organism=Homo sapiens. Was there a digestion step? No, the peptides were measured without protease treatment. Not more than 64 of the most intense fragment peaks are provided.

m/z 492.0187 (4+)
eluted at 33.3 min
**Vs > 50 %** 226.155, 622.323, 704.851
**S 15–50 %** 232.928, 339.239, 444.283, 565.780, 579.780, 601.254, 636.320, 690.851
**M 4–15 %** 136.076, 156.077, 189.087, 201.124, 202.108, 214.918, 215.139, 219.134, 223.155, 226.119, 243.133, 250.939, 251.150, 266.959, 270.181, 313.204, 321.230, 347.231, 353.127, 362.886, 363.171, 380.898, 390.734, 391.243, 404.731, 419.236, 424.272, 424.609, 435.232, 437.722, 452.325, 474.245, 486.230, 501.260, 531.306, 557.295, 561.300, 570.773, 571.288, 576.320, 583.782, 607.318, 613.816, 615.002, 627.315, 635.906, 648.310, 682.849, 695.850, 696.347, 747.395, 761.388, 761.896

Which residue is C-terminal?
The residue is serine (S).

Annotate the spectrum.
219.134 → y2
347.231 → y3
444.283 → y4
243.133 → b2
601.254 → b5
579.780 → b10(2+)
636.320 → b11(2+)
704.851 → b12(2+)
761.388 → b13(2+)
201.124 → y2-H2O
270.181 → y5-H2O(2+)
570.773 → b10-H2O(2+)
627.315 → b11-H2O(2+)
695.850 → b12-H2O(2+)
696.347 → b12-NH3(2+)
215.139 → a2
339.239 → internal LPK
452.325 → internal LPKL
761.896 → b13(2+) M+1

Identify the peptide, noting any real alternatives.
LENEDRRSASLHLPKLS (secure)

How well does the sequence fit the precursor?
Error +0.9 ppm vs. calculated m/z 492.0183.

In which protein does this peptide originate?
Alpha-1-antitrypsin (SERPINA1, P01009), residues 300 to 316.